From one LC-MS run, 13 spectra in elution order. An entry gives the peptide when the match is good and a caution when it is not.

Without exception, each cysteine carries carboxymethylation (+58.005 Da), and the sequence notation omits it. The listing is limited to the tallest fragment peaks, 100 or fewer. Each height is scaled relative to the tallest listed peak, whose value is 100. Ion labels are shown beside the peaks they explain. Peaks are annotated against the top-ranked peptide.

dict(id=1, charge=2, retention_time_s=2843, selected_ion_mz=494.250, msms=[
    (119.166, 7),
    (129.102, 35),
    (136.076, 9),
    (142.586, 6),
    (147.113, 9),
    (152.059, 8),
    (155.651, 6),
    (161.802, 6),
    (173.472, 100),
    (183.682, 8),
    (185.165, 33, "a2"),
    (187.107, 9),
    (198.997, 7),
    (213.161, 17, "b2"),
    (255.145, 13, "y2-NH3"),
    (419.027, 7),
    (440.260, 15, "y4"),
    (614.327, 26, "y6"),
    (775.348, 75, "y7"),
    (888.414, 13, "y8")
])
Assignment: VLCSSPAPR
P(correct): 0.99
Share of listed intensity explained: 47%
Cleavages seen: 4 of 8

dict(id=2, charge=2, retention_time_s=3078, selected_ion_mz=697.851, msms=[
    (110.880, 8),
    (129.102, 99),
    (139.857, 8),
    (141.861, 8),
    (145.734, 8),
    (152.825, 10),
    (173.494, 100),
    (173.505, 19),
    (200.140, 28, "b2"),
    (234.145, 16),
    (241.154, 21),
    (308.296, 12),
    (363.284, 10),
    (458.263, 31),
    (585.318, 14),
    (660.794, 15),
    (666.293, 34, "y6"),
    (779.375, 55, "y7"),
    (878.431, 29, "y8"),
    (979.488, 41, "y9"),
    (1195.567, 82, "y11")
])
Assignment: AKSETVLTCATGR
P(correct): 0.90
Share of listed intensity explained: 42%
Cleavages seen: 5 of 12

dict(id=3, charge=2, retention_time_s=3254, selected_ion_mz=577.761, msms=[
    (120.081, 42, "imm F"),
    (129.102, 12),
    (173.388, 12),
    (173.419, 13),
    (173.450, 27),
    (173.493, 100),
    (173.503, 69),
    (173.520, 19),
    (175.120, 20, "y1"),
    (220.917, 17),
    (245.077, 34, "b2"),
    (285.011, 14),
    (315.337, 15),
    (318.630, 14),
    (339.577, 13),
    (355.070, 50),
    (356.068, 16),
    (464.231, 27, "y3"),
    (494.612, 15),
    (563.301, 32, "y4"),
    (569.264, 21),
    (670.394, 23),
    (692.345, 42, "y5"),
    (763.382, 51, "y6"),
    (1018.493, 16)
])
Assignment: EDFAEVCKR
P(correct): 0.99
Share of listed intensity explained: 35%
Cleavages seen: 6 of 8

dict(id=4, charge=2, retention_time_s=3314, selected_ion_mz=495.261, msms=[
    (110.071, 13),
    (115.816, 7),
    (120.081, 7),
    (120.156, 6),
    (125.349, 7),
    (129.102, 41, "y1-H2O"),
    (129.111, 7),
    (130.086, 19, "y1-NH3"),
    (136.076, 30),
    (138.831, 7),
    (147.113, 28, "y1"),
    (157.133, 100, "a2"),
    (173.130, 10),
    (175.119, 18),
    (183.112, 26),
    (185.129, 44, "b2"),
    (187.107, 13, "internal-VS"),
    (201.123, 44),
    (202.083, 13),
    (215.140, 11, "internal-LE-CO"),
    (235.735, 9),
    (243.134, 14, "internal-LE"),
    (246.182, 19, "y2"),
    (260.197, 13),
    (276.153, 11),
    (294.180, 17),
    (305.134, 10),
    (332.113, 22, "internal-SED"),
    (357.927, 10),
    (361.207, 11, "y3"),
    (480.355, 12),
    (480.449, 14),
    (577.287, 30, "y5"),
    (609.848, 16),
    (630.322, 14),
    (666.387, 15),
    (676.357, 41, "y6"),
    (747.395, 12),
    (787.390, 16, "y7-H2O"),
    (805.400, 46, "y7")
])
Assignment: ALEVSEDVK
P(correct): 0.99
Share of listed intensity explained: 57%
Cleavages seen: 6 of 8

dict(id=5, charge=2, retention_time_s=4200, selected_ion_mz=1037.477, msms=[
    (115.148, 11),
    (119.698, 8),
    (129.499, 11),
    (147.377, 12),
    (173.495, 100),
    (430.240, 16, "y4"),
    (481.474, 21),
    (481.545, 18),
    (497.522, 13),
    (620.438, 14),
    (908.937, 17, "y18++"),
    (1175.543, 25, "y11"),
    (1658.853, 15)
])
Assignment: GAEPETGSAVSAAQCQVGPTR
P(correct): 0.60

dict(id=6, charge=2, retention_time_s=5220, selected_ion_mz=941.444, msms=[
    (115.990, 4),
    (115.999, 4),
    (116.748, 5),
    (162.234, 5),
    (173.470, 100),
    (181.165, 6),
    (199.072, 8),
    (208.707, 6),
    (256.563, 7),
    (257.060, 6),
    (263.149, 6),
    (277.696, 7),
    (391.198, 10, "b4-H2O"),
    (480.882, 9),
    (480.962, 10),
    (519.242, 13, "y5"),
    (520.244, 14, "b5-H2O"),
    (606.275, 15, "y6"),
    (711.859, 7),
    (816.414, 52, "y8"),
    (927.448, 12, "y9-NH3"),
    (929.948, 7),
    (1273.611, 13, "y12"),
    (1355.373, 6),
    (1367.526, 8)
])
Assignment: (-17.03)-QPLSEASNQQPLSGGEEK
P(correct): 0.60

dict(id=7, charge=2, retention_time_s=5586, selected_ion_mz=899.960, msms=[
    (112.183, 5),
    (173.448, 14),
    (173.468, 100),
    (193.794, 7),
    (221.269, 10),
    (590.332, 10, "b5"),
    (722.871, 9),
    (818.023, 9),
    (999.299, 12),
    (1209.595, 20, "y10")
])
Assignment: KFNSLPQYSPVTFDR
P(correct): 0.60

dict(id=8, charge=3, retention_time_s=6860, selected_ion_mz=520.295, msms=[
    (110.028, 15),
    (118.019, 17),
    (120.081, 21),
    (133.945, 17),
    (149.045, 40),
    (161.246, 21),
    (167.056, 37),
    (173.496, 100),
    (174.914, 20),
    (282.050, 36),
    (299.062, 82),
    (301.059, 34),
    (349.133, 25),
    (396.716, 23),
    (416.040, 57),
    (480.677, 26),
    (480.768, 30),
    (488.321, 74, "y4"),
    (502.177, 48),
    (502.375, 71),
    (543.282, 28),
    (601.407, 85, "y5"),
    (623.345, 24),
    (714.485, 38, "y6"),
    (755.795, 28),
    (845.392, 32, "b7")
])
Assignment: IHHDVNELLSLLR
P(correct): 0.90
Share of listed intensity explained: 22%
Cleavages seen: 3 of 12

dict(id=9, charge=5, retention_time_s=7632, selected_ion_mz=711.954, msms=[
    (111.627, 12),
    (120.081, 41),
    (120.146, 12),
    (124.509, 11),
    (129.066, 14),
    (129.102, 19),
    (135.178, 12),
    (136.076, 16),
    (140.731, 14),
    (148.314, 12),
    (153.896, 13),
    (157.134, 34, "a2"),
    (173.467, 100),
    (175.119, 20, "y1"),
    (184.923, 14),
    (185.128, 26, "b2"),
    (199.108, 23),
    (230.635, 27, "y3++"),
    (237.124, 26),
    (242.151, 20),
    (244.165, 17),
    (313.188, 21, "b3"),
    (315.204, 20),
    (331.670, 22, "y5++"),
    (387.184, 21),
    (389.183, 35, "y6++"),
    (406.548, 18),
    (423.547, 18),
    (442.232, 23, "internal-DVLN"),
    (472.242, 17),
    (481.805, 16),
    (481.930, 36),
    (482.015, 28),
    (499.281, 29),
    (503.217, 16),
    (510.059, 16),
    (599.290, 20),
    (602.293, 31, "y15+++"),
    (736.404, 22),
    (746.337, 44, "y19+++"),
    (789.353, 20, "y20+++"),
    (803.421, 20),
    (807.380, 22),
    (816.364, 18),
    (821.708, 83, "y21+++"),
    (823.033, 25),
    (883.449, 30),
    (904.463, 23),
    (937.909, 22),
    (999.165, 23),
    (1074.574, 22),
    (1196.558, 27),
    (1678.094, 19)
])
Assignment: ALQLILDVLNPETSEDENDRVVVTDDSDERR
P(correct): 0.90
Share of listed intensity explained: 30%
Cleavages seen: 10 of 30

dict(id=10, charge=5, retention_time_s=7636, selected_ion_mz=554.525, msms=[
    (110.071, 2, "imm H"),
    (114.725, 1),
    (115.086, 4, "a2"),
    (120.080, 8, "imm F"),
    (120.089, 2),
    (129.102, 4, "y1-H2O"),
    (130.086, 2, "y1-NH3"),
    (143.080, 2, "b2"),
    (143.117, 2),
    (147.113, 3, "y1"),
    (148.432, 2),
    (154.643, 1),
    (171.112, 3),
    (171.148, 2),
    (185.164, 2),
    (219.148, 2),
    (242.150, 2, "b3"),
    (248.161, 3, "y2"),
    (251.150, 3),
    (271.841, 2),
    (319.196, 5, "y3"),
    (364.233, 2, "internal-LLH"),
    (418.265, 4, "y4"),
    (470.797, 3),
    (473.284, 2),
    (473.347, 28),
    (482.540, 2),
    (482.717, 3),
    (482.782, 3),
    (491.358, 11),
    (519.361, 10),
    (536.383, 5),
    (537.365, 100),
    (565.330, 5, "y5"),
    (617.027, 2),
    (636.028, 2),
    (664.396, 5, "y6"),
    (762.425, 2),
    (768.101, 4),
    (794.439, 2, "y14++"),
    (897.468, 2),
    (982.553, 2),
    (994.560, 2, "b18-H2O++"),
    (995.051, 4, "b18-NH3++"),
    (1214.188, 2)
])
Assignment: AAVLLHLLHNVVRPQDQTVVFVATK
P(correct): 0.90
Share of listed intensity explained: 23%
Cleavages seen: 9 of 24

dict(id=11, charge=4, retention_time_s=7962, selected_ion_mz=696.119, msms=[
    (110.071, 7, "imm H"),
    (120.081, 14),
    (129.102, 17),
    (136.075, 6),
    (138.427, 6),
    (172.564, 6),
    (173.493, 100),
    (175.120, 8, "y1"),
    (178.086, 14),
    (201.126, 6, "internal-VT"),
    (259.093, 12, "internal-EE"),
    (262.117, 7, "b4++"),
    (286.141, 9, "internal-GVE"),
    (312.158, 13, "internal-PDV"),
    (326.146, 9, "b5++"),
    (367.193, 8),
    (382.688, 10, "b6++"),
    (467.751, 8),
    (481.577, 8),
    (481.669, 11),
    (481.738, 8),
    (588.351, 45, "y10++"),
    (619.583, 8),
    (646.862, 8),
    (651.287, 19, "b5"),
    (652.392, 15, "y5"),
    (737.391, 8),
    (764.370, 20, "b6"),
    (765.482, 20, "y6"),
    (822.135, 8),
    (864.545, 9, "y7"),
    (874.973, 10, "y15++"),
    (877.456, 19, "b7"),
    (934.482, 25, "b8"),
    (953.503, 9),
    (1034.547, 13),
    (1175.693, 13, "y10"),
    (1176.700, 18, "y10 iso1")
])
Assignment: HEQQQLLGVEEVTDPDVVLHNLLR
P(correct): 0.90
Share of listed intensity explained: 53%
Cleavages seen: 11 of 23

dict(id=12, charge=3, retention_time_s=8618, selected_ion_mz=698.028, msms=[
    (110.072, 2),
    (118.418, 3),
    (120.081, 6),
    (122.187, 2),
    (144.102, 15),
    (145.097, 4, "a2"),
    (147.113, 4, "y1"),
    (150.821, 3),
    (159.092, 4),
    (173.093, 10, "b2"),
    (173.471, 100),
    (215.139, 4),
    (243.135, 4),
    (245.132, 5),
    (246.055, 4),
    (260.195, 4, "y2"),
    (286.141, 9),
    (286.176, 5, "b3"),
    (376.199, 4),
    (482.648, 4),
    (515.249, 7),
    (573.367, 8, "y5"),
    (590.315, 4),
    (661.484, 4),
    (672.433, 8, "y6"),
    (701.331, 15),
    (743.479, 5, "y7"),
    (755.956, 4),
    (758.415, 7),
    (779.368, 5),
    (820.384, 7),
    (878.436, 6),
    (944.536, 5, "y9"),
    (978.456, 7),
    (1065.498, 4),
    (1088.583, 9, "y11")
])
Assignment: TALMLACEIGSSNAVEALIK
P(correct): 0.90
Share of listed intensity explained: 21%
Cleavages seen: 9 of 19

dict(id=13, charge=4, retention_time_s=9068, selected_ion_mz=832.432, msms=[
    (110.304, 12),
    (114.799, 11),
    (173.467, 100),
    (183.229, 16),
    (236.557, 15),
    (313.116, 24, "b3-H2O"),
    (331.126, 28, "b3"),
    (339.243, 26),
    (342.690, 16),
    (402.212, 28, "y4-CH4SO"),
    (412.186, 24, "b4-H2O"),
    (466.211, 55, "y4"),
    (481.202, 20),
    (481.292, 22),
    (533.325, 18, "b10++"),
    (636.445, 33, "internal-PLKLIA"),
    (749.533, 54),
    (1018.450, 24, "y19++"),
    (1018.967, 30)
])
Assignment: DNTVPLKLIALLANGEFHSGEQLGETLGM(+15.99)SR
P(correct): 0.60

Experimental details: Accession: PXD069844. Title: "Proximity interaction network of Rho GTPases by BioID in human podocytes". The sample is from Homo sapiens. Conditions of this sample: material: immortalized podocytes, streptavidin pulldown. Proteins were subjected to digestion with trypsin. Source instrument: Orbitrap Fusion.